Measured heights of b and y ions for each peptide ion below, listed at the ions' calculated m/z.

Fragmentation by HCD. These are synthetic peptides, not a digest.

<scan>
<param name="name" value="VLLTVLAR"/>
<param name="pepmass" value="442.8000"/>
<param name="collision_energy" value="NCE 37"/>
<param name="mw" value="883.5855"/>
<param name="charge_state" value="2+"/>
<mz_values>175.119 213.160 246.156 359.240 427.292 458.309 559.356 672.440 785.524</mz_values>
<intensity_values>310 410 70 150 30 240 739 999 190</intensity_values>
<ion>"y1" "b2" "y2" "y3" "b4" "y4" "y5" "y6" "y7"</ion>
</scan>

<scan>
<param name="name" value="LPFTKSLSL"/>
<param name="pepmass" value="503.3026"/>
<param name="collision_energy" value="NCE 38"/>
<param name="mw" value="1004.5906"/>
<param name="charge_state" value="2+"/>
<mz_values>132.102 211.144 219.134 294.181 337.697 358.213 398.234 419.250 437.755 446.761 459.260 547.345 648.393 674.387 795.461 874.503 892.514</mz_values>
<intensity_values>579 300 879 40 90 260 110 60 210 529 40 420 999 240 729 60 140</intensity_values>
<ion>"y1" "b2" "y2" "b5++" "b6++" "b3" "y7++" "y4" "b8++" "y8++" "b4" "y5" "y6" "b6" "y7" "b8" "y8"</ion>
</scan>

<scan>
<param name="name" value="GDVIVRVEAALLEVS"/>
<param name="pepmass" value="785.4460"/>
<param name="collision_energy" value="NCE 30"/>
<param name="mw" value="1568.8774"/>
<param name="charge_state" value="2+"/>
<mz_values>106.050 205.118 272.124 334.161 385.208 447.245 470.267 484.277 505.785 560.329 562.327 618.869 640.378 683.390 732.925 739.446 868.489 939.526 1010.563 1086.615 1123.647 1236.731 1365.774</mz_values>
<intensity_values>90 360 100 90 100 60 50 50 500 30 849 430 90 220 30 70 210 150 609 20 999 400 480</intensity_values>
<ion>"y1" "y2" "b3" "y3" "b4" "y4" "b9++" "b5" "b10++" "y5" "b11++" "b12++" "b6" "b13++" "b14++" "b7" "b8" "b9" "b10" "y10" "b11" "b12" "b13"</ion>
</scan>

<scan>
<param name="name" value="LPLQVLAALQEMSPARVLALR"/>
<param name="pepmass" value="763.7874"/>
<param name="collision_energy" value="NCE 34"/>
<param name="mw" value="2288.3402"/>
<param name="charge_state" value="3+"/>
<mz_values>175.119 211.144 324.228 452.287 491.811 551.355 557.332 621.853 664.439 685.882 742.424 777.943 813.461 870.003 919.538 983.567 1040.109 1088.635</mz_values>
<intensity_values>180 330 70 140 20 90 90 40 30 90 170 310 729 999 699 589 390 80</intensity_values>
<ion>"y1" "b2" "b3" "b4" "y9++" "b5" "y10++" "y11++" "b6" "y12++" "y13++" "y14++" "y15++" "y16++" "y17++" "y18++" "y19++" "y20++"</ion>
</scan>

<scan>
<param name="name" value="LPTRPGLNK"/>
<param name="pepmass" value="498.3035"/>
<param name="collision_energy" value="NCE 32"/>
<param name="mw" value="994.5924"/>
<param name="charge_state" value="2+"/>
<mz_values>147.113 211.144 261.156 311.687 393.235 425.251 441.761 468.293 528.314 622.367 684.415 735.451 785.463 849.494 882.516</mz_values>
<intensity_values>120 50 80 10 20 20 999 60 70 70 30 80 190 100 330</intensity_values>
<ion>"y1" "b2" "y2" "b6++" "y7++" "b8++" "y8++" "b4" "y5" "b6" "y6" "b7" "y7" "b8" "y8"</ion>
</scan>

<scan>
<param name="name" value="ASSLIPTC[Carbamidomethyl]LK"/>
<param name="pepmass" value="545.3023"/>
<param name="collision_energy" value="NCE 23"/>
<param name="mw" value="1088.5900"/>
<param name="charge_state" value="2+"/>
<mz_values>159.076 246.108 309.668 359.193 366.210 466.268 472.277 618.328 731.412 844.496 931.528</mz_values>
<intensity_values>40 20 20 180 20 20 180 999 190 50 70</intensity_values>
<ion>"b2" "b3" "y5++" "b4" "y6++" "y8++" "b5" "y5" "y6" "y7" "y8"</ion>
</scan>

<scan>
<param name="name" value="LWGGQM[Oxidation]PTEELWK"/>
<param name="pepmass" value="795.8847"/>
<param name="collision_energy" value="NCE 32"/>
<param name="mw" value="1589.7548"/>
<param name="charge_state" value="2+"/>
<mz_values>147.113 300.171 333.192 357.192 414.214 446.276 451.735 525.252 542.272 575.319 689.308 704.361 739.343 805.409 902.462 1049.497 1145.493 1177.556 1234.577 1291.599</mz_values>
<intensity_values>220 440 300 50 20 140 40 70 100 180 70 70 70 60 999 200 50 20 70 460</intensity_values>
<ion>"y1" "b2" "y2" "b3" "b4" "y3" "y7++" "y8++" "b5" "y4" "b6" "y5" "y12++" "y6" "y7" "y8" "b10" "y9" "y10" "y11"</ion>
</scan>

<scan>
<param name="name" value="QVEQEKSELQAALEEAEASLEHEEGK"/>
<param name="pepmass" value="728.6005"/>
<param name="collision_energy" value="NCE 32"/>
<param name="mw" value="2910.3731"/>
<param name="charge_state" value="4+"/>
<mz_values>147.113 204.134 228.134 333.177 357.177 462.219 464.722 500.241 536.269 564.762 599.278 600.281 614.278 635.817 664.802 671.336 766.708 785.865 821.384 841.405 856.902 892.439 895.423 903.423 920.932 928.437 958.448 992.479 999.474 1071.532 1128.517 1199.554 1328.596 1457.639 1570.723</mz_values>
<intensity_values>253 566 385 217 241 385 205 277 120 169 686 614 84 120 421 144 60 590 493 505 698 60 108 60 156 999 120 72 842 120 457 445 241 156 84</intensity_values>
<ion>"y1" "y2" "b2" "y3" "b3" "y4" "y8++" "y9++" "b9++" "y10++" "y5" "y11++" "b5" "b11++" "y12++" "b12++" "y21+++" "y14++" "y15++" "y7" "y16++" "b16++" "y24+++" "b24+++" "y17++" "y8" "b8" "b18++" "y9" "b9" "y10" "y11" "y12" "y13" "y14"</ion>
</scan>

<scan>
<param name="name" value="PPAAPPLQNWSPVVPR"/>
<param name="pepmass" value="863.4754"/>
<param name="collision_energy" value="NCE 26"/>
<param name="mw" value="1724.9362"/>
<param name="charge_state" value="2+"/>
<mz_values>175.119 195.113 266.150 272.172 337.187 371.240 434.240 567.361 644.377 654.393 695.385 730.904 766.423 772.435 814.949 840.473 954.516 1072.557 1082.574 1159.589 1292.711 1389.764 1454.779 1460.801 1531.838</mz_values>
<intensity_values>20 30 110 120 509 10 60 60 20 40 999 50 20 20 270 50 50 20 40 30 100 420 30 40 10</intensity_values>
<ion>"y1" "b2" "b3" "y2" "b4" "y3" "b5" "y5" "b7" "y6" "y12++" "y13++" "y14++" "b8" "y15++" "y7" "y8" "b10" "y9" "b11" "y11" "y12" "b14" "y13" "y14"</ion>
</scan>

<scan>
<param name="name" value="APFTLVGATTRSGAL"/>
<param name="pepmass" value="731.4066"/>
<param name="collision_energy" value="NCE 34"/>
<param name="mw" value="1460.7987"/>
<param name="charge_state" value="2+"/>
<mz_values>169.097 316.166 417.213 503.294 530.297 604.341 629.366 705.389 776.426 833.448 932.516 1045.600 1146.648 1293.716</mz_values>
<intensity_values>230 90 150 40 70 40 20 110 140 999 739 270 260 150</intensity_values>
<ion>"b2" "b3" "b4" "y5" "b5" "y6" "b6" "y7" "y8" "y9" "y10" "y11" "y12" "y13"</ion>
</scan>